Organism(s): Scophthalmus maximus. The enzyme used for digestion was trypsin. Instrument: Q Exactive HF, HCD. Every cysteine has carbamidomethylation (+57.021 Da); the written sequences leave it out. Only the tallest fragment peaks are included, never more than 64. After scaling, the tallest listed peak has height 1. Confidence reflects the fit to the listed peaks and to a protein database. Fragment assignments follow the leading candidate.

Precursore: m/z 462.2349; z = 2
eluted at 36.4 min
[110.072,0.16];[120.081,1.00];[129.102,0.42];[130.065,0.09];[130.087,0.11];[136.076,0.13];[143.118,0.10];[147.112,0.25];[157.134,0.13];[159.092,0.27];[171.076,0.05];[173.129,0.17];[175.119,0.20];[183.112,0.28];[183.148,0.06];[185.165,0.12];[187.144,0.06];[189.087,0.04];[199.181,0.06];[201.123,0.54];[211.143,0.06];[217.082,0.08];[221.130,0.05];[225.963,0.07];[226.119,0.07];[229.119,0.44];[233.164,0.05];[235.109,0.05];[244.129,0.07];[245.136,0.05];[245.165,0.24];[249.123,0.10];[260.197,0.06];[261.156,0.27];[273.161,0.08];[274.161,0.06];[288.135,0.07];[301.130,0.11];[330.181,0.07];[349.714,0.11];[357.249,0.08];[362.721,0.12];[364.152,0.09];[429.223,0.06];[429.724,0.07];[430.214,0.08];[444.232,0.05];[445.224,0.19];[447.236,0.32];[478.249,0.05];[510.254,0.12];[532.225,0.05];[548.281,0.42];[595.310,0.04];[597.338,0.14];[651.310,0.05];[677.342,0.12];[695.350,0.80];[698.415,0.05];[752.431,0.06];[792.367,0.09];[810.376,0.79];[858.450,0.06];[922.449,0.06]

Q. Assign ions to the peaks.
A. 120.081 -> imm. F | 129.102 -> y1-H2O | 130.087 -> y1-NH3 | 147.112 -> y1 | 159.092 -> imm. W | 201.123 -> a2 | 221.130 -> internal FT-CO | 229.119 -> b2 | 244.129 -> y2-NH3 | 249.123 -> internal FT | 261.156 -> y2 | 288.135 -> internal TW | 301.130 -> internal WN | 364.152 -> internal DFT | 429.223 -> y3-H2O | 447.236 -> y3 | 548.281 -> y4 | 677.342 -> y5-H2O | 695.350 -> y5 | 792.367 -> y6-H2O | 810.376 -> y6

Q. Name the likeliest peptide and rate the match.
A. LDFTWNK 99%